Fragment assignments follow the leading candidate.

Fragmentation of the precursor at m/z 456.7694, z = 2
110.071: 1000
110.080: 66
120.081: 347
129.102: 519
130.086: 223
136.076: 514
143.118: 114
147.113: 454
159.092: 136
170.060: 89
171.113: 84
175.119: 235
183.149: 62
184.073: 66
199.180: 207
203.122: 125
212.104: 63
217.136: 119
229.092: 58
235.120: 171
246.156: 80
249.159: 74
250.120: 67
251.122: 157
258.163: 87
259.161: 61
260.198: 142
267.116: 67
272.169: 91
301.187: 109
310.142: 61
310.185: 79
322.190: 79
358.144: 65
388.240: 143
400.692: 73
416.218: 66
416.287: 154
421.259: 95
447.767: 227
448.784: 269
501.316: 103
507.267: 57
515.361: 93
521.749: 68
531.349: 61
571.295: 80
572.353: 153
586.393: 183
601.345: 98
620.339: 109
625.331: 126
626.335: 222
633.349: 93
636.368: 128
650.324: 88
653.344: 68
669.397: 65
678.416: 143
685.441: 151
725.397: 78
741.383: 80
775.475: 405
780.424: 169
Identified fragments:
110.07: imm(H)
120.08: imm(F)
129.10: y1-H2O
130.09: y1-NH3
147.11: y1
235.12: b2
260.20: y2
388.24: y7++
447.77: p-H2O++
531.35: y5
653.34: b6
678.42: y6
775.48: y7
Leading candidate: HPFLTGLK
Chance of being right: 0.99
Calculated monoisotopic mass: 911.5229 Da | Precursor error: +1.5 ppm | Cleavages seen: 5 of 7 | Observed mass: 911.524 Da

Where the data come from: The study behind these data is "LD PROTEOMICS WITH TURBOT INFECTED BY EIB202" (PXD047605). Sample origin: Scophthalmus maximus. Sample conditions: material: liver lipid droplets; time: 48 hours post-injection; treatment: PBS injection (control). Protein digestion was performed with trypsin. Precursors were fragmented using HCD; instrument: Q Exactive HF.